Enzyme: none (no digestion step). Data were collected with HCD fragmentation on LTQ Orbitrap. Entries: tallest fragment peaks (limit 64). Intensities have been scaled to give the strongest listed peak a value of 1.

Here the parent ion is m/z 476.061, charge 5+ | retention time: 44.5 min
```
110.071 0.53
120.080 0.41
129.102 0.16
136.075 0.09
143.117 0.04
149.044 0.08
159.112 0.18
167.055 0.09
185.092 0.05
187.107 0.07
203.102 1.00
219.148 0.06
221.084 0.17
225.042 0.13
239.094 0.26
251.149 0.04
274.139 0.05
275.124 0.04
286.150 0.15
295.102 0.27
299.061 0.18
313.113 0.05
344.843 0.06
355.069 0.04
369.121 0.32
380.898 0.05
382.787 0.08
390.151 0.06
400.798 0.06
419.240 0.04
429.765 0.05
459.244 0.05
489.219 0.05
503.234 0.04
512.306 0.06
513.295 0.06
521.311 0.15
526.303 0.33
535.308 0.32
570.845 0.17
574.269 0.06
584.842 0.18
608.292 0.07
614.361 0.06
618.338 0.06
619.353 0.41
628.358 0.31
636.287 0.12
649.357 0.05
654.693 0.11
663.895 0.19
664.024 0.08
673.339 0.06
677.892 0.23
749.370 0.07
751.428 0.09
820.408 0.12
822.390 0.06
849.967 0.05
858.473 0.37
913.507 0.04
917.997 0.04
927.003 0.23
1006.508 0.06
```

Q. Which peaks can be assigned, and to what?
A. 203.102 = y2; 274.139 = y3; 286.150 = b2; 535.308 = b9++; 584.842 = b10++; 628.358 = b11++; 419.240 = b11+++; 677.892 = b12++; 751.428 = b13++; 858.473 = b15++; 927.003 = b16++; 618.338 = b16+++; 664.024 = b17+++; 185.092 = y2-H2O; 526.303 = b9-H2O++; 619.353 = b11-H2O++; 849.967 = b15-NH3++; 917.997 = b16-H2O++; 159.112 = int(SV-CO); 187.107 = int(SV); 251.149 = int(HL); 275.124 = int(HH); 390.151 = int(DHH); 459.244 = int(HHLA); 489.219 = int(VDHH); 503.234 = int(DHHL); 110.071 = imm. H; 120.080 = imm. F

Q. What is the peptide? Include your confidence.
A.
1. REPKRTLTSVSVFVDHHLAPS [0.99]

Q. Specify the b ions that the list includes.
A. b2, b9, b10, b11, b12, b13, b15, b16 and b17.

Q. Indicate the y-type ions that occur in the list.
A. y2 and y3.